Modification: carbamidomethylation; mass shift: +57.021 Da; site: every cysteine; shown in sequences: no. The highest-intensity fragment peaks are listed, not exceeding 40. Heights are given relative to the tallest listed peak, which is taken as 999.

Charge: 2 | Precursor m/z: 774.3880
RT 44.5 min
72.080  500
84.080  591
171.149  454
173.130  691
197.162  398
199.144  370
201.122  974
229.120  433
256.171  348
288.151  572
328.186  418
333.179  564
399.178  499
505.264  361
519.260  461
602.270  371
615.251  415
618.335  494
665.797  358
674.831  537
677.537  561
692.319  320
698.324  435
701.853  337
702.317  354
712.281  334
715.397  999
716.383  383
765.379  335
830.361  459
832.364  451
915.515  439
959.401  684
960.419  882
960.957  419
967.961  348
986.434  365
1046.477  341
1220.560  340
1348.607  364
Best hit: SISESESLPITAEGK (prob. 90%)
Modifications: none | Elemental formula: C65H110N16O27 | Calculated monoisotopic mass: 1546.7726 Da | Error: -7.2 ppm | Cleavages seen: 7 of 14 | Protein match: Srp40 C-terminal domain-containing protein (L484_005570, W9R679) | Observed mass: 1546.761 Da
Marked peaks: {"84.080": "immonium K-NH3", "173.130": "a2", "201.122": "b2", "288.151": "b3", "333.179": "y3", "505.264": "y5", "615.251": "b6-H2O", "618.335": "y6", "715.397": "y7", "765.379": "precursor-H2O(2+)", "915.515": "y9"}

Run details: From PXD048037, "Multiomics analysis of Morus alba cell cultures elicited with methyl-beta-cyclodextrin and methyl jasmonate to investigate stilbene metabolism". Organism of origin: Morus alba. Morus alba cell suspension cultures were elicited with methyl-beta-cyclodextrin plus methyl jasmonate to study stilbene biosynthesis. Elicited and control cultures were sampled over a time course, and label-free proteomics was run at 24, 48 and 72 hours alongside RNA-seq used to reannotate the genome. Sample conditions: material: suspension culture cells; extract: total protein, phenol extraction, tryptic digest. Enzyme: trypsin. Note that the data were acquired on 6550 iFunnel Q-TOF LC/MS with CID fragmentation.